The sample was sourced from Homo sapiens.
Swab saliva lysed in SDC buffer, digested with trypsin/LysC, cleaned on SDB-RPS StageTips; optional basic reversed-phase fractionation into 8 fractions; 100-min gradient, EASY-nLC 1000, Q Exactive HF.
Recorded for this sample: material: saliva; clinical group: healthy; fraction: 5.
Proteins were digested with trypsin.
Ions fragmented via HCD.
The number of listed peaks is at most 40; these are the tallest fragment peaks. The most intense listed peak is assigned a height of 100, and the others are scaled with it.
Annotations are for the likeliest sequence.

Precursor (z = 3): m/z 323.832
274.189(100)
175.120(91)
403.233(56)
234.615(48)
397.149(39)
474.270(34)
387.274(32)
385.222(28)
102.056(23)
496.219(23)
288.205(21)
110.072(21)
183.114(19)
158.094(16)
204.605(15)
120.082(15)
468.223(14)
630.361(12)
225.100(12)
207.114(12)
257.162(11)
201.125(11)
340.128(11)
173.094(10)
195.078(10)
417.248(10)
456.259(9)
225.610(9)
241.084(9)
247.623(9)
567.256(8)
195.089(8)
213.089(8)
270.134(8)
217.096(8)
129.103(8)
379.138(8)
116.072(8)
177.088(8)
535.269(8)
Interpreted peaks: 110.072 immonium H | 158.094 y1-NH3 | 175.120 y1 | 195.089 int(HG) | 225.100 int(SH) | 257.162 y2-NH3 | 274.189 y2 | 340.128 b3 | 379.138 b4-H2O | 385.222 y3-H2O | 397.149 b4 | 403.233 y3 | 456.259 y4-H2O | 468.223 a5 | 474.270 y4 | 496.219 b5 | 567.256 b6 | 630.361 y6
Sequences that fit:
- DSHGVAQ[+0.9840]VR: 0.99
Elemental formula: C39H64N14O15
Monoisotopic mass: 968.4676 Da
Bonds covered: 6 of 8
From protein: Small ribosomal subunit protein uS15 (RPS13, P62277)
Position in protein: 56-64
Order not fixed by the main ion series: D1-H3